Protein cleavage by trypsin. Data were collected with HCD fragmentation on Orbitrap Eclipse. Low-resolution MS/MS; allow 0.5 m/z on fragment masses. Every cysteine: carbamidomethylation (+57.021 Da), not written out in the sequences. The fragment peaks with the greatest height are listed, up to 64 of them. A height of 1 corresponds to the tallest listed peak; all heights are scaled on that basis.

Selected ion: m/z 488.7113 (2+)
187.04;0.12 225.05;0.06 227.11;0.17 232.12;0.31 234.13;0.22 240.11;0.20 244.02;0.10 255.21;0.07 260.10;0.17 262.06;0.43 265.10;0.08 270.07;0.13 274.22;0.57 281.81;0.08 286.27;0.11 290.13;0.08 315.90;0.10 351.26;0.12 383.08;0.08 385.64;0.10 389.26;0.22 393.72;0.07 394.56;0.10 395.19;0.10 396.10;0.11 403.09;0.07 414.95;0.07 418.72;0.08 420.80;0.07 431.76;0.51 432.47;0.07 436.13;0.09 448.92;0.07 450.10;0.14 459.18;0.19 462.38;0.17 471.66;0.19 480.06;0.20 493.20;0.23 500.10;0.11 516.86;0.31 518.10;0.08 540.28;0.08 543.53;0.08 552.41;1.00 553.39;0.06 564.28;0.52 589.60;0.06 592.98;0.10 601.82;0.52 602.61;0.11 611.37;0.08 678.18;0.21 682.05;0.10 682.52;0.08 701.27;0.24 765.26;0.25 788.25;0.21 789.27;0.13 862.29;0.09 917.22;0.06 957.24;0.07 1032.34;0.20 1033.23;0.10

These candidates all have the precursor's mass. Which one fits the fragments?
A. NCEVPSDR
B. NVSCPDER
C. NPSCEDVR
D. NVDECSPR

C, namely NPSCEDVR. Matched b and y ions: 4 for A, 3 for B, 10 for C and 3 for D.

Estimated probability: 99%
Ion assignments:
y2: 274.22
y6++: 383.08
y3: 389.26
y7++: 431.76
b4: 459.18
y5: 678.18
y6: 765.26
y7: 862.29